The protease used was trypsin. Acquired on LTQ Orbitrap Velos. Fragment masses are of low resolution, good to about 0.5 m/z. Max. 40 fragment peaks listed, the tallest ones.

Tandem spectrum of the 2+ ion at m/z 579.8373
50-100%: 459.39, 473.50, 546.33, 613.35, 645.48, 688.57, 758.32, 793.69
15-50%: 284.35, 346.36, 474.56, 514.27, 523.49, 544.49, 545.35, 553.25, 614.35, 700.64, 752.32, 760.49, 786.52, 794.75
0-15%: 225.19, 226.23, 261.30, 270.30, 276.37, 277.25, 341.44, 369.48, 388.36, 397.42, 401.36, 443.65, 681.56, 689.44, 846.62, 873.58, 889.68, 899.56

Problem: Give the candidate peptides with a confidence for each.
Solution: GVLMLVSINGR 99%

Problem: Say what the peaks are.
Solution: [(346.36, "y3"), (459.39, "y4"), (546.33, "y5"), (645.48, "y6"), (758.32, "y7"), (889.68, "y8"), (270.30, "b3"), (401.36, "b4"), (514.27, "b5"), (613.35, "b6"), (700.64, "b7"), (614.35, "b6 M+1")]

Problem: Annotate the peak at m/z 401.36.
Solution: For m/z 401.36, the assignment is b4: the first 4 residues (GVLM), charge 1+.

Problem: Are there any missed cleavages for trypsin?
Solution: No, none.

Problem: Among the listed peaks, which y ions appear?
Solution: y3, y4, y5, y6, y7 and y8.

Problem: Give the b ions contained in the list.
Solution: b3, b4, b5, b6 and b7.